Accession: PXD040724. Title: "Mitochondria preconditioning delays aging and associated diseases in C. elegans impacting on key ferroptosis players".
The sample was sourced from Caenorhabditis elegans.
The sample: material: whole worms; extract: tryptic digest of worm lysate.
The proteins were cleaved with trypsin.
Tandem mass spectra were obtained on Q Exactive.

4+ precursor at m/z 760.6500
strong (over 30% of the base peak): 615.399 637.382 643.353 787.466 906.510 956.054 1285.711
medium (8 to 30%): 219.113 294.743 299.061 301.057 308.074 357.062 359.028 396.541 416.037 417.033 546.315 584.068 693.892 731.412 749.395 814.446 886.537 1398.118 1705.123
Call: AFSGDFEDFLVALLQTPTKLDVTELNR
Chance of being right: 0.90
Modified residues: none; Calculated monoisotopic mass: 3038.5601 Da; Error: +3.6 ppm; Cleavages seen: 7 of 26; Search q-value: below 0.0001; Taxon: Caenorhabditis elegans; Observed mass: 3038.571 Da; Order taken from the database: A1-F2, S3-L10, A12-L13, L14-Q15, P17-D21, V22-R27
Assigned peaks: [(731.41, "y6+"), (1285.71, "y11+"), (643.35, "y11++"), (693.89, "y12++"), (814.45, "y14++"), (906.51, "y16++"), (956.05, "y17++"), (219.11, "b2+"), (749.40, "y13-NH3++")]